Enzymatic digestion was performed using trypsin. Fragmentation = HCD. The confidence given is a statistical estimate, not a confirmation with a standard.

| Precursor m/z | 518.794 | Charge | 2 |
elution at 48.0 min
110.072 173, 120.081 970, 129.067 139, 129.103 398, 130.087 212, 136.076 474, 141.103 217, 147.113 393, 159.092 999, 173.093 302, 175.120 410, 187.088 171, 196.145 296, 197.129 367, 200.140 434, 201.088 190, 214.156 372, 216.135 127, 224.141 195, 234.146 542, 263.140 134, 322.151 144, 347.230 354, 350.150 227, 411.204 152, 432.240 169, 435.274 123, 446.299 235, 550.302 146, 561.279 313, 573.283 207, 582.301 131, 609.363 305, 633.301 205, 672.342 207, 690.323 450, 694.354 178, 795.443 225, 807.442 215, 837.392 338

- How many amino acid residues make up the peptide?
  It has 8 residues.

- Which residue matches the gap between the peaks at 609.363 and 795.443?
  Delta = 186.080; match: tryptophan (W) (residue mass 186.079).

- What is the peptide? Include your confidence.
  QLWYVLSK [99%]

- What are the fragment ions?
  129.10 y_1-H2O+ | 130.09 y_1-NH3+ | 136.08 imm. Y | 147.11 y_1+ | 159.09 imm. W | 214.16 a_2+ | 216.14 y_2-H2O+ | 224.14 b_2-H2O+ | 234.15 y_2+ | 263.14 internal-YV | 347.23 y_3+ | 350.15 internal-WY | 411.20 b_3-NH3+ | 446.30 y_4+ | 573.28 b_4-H2O+ | 609.36 y_5+ | 795.44 y_6+

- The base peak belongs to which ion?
  The signal at m/z 159.092 is annotated imm. W: the immonium ion of tryptophan.

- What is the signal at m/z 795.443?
  m/z 795.443 is assigned as y_6+, that is, the last 6 residues (WYVLSK), charge 1+.